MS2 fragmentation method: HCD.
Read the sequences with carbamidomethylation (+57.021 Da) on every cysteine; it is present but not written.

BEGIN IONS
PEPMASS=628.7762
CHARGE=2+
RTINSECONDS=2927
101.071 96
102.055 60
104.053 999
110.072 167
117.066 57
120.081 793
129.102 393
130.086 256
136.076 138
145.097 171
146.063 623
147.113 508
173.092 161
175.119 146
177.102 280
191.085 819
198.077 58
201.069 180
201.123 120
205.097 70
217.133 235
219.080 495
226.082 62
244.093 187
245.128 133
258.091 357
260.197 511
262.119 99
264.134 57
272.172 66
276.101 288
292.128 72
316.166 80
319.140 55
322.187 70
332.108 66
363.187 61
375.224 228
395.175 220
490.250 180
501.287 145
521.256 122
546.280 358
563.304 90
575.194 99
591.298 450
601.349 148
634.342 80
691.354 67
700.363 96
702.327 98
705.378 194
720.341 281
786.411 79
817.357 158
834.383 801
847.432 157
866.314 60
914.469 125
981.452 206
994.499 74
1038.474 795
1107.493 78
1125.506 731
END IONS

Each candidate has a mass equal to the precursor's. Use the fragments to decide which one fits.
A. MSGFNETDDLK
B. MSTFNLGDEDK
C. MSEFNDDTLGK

The answer is A. Matched b and y fragment ions: 12 for A, 4 for B and 4 for C.

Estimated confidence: 0.99
Fragment annotation: immonium E at 102.055 | immonium M at 104.053 | immonium F at 120.081 | y1-18 at 129.102 | y1-17 at 130.086 | y1 at 147.113 | internal GF-28 at 177.102 | a2 at 191.085 | b2-18 at 201.069 | internal GF at 205.097 | b2 at 219.080 | internal NE-18 at 226.082 | internal NE at 244.093 | b3-18 at 258.091 | y2 at 260.197 | internal FN at 262.119 | b3 at 276.101 | internal SGF at 292.128 | internal GFN at 319.140 | internal TDD at 332.108 | y3 at 375.224 | y4 at 490.250 | y5 at 591.298 | y6-18 at 702.327 | y6 at 720.341 | y7-17 at 817.357 | y7 at 834.383 | y8 at 981.452 | y9 at 1038.474 | y10-18 at 1107.493 | y10 at 1125.506